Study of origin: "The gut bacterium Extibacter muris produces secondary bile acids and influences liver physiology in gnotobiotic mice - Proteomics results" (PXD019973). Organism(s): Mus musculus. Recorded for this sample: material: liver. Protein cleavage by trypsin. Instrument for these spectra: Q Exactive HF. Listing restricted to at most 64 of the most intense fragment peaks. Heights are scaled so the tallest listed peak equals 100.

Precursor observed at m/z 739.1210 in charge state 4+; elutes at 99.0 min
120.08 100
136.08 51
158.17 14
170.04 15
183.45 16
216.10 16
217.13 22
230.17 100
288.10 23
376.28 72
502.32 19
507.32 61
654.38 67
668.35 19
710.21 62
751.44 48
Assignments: imm(F) at 120.08, intact tag at 230.17, y1 at 376.28, y3 at 654.38, y2 at 507.32, imm(Y) at 136.08, y4 at 751.44, b2 at 288.10, int SGK[TMT6plex] at 502.32, int QS at 216.10
Best match: [Acetyl]-MNFSGK[TMT6plex]YQLQSQENFEPFMK[TMT6plex] - 0.90
Mods: acetylation on the N-terminus, a TMT 6/10/11-plex tag on K6 and a TMT 6/10/11-plex tag on K20; Chemical formula: C128[13C]8H203N29[15N]2O38S2; Precursor error: -0.2 ppm; Intensity explained: 79%; Organism: Mus musculus; Order not shown by the fragments: M1-N2, F3-E16